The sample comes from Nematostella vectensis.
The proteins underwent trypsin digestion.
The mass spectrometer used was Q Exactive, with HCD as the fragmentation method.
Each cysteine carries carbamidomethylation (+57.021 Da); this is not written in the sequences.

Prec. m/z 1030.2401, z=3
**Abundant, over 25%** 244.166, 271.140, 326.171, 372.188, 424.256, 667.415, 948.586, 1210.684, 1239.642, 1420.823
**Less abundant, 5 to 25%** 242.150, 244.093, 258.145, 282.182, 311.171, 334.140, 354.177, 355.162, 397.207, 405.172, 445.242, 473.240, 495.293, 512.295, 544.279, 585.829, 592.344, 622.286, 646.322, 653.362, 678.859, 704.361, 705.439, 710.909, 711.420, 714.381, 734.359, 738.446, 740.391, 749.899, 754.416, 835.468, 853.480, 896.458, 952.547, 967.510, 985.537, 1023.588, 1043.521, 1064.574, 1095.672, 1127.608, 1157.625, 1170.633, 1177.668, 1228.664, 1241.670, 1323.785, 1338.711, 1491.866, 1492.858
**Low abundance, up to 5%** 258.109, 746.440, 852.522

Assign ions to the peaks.
- 244.166: y_2
- 667.415: y_7
- 738.446: y_8
- 948.586: y_10
- 1095.672: y_11
- 1210.684: y_12
- 1323.785: y_13
- 1420.823: y_14
- 710.909: y_14++
- 1491.866: y_15
- 746.440: y_15++
- 271.140: b_3
- 372.188: b_4
- 653.362: b_7
- 740.391: b_8
- 853.480: b_9
- 952.547: b_10
- 1023.588: b_11
- 1170.633: b_12
- 1241.670: b_13
- 354.177: b_4-H2O
- 355.162: b_4-NH3
- 835.468: b_9-H2O
- 1338.711: b_14-H2O
- 242.150: AAV internal
- 258.109: ADA internal
- 258.145: GVT internal
- 282.182: PLA internal
- 311.171: APAA internal
- 326.171: PID internal
- 334.140: FAD internal
- 397.207: APID internal
- 424.256: PAAAI internal
- 473.240: PIDF internal
- 1492.858: y_15 iso1

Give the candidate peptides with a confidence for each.
1) NGVTPLASIVAFADAAVAPIDFPIAPAAAIPK 0.99

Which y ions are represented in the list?
y2, y7, y8, y10, y11, y12, y13, y14 and y15.